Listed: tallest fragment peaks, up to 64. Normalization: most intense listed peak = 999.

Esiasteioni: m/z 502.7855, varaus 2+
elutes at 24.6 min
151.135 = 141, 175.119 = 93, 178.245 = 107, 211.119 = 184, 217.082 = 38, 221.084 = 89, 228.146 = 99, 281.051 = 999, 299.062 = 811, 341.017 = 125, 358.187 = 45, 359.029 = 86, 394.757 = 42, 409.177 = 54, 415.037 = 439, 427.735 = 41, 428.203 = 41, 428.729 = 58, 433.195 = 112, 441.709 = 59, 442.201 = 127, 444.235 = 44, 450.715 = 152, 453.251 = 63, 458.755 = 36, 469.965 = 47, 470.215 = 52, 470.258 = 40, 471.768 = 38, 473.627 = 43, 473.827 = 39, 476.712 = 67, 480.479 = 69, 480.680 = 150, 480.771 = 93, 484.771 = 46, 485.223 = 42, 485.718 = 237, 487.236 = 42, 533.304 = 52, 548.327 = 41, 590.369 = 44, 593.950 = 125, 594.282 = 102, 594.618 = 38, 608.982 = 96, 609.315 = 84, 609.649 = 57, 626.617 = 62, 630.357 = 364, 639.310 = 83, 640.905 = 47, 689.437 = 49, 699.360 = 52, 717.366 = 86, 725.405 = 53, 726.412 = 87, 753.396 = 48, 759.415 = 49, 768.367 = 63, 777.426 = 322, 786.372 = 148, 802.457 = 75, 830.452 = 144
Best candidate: ARFPSGTLR (0.99)
Modifications: none
Elemental formula: C44H73N15O12
Mass error: +0.1 ppm
Matched intensity: 21%
Bond coverage: 5 of 8
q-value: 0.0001
From protein: Disintegrin and metalloproteinase domain-containing protein 9 (ADAM9, Q13443)
Location: 5-13
Protein's organism: Homo sapiens
Observed mass: 1003.556 Da
Residues the ladder does not order: A1-R2, S5-T7
Fragment ions: 175.119 is y1; 211.119 is b2-NH3; 228.146 is b2; 358.187 is b3-NH3; 458.755 is y8-NH3 2+; 533.304 is y5; 630.357 is y6; 699.360 is b7-H2O; 717.366 is b7; 759.415 is y7-H2O; 777.426 is y7; 802.457 is a8; 830.452 is b8

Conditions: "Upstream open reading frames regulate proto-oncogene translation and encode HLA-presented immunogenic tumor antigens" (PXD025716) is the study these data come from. Origin (species): Homo sapiens. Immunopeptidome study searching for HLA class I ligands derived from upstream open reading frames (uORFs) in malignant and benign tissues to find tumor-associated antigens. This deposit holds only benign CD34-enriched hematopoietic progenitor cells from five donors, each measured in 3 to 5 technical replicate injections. Conditions of this sample: material: CD34-enriched hematopoietic progenitor cells from mobilized blood; clinical group: benign (no hematological malignancy); extract: HLA class I peptides (W6/32 immunoaffinity); method: nano-LC-MS/MS, Orbitrap Fusion Lumos, CID, positive. Take into account that no protease digestion was applied to these peptides. Fragmentation was carried out by CID.